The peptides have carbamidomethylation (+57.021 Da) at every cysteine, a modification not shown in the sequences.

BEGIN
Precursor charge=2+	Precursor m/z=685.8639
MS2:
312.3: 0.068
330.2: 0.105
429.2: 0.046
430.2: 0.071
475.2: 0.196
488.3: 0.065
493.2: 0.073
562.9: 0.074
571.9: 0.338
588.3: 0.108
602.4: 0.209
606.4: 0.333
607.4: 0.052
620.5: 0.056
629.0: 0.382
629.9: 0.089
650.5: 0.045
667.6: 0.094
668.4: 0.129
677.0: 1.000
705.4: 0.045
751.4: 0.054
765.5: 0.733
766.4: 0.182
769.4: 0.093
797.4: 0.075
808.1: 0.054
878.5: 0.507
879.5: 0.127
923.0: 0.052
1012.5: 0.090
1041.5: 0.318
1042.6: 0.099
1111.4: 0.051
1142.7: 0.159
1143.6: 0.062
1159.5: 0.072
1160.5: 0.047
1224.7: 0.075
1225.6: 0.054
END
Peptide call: DLTYLYNDLLK, 99%
Precursor error: +0.2 ppm
Intensity explained: 79%
Cleavages seen: 8 of 10
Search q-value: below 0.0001
Precursor neutral mass: 1369.713 Da
Fragment assignments:
| m/z | ion |
|---|---|
| 488.3 | y4 |
| 602.4 | y5 |
| 765.5 | y6 |
| 878.5 | y7 |
| 1041.5 | y8 |
| 1142.7 | y9 |
| 571.9 | y9 2+ |
| 330.2 | b3 |
| 493.2 | b4 |
| 606.4 | b5 |
| 769.4 | b6 |
| 1111.4 | b9 |
| 1224.7 | b10 |
| 562.9 | y9-H2O 2+ |
| 312.3 | b3-H2O |
| 475.2 | b4-H2O |
| 588.3 | b5-H2O |
| 751.4 | b6-H2O |
| 677.0 | prec-H2O 2+ |
| 607.4 | b5 M+1 |
| 766.4 | y6 M+1 |
| 879.5 | y7 M+1 |
| 1042.6 | y8 M+1 |
| 1143.6 | y9 M+1 |
| 1225.6 | b10 M+1 |

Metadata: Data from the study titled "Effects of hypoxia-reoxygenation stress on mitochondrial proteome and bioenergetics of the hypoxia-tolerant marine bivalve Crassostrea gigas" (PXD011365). The sample under study is from Magallana gigas. Sample details: material: gill mitochondria; extract: phosphoprotein-enriched mitochondrial proteins. Proteins were proteolysed with trypsin. Fragment m/z values are accurate only to about 0.5.